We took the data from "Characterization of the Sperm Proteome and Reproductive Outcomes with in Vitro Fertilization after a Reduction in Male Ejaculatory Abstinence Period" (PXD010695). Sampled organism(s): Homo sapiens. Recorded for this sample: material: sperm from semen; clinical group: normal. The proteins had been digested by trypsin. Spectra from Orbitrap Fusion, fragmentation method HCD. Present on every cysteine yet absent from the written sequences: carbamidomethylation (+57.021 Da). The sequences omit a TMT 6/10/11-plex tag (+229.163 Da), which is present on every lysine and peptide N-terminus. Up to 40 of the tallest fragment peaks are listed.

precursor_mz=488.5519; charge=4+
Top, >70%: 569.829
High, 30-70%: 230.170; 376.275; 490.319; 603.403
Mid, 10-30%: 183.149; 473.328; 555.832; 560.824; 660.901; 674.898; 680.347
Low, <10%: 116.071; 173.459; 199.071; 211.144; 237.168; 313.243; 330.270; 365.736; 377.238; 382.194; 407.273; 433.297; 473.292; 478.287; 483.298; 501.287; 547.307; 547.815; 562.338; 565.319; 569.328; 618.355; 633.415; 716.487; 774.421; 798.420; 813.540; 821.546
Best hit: FTSDTKPIINK, 99%
Molecular formula: C81[13C]12H154N17[15N]3O24; Precursor error: +1.4 ppm; Bonds covered: 9 of 10; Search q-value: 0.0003; Protein match: Nuclear pore complex protein Nup93 (NUP93, Q8N1F7); Protein positions: 601-611
Fragment matches: {"int PI-CO": 183.149, "int PI": 211.144, "whole tag": 230.170, "y1": 376.275, "b1": 377.238, "y5 2+": 407.273, "y2-NH3": 473.292, "b2": 478.287, "y2": 490.319, "b3-H2O": 547.307, "b6-H2O 2+": 560.824, "b3": 565.319, "b6 2+": 569.829, "y3": 603.403, "b7 2+": 618.355, "b8 2+": 674.898, "b4": 680.347, "y4": 716.487, "y5": 813.540}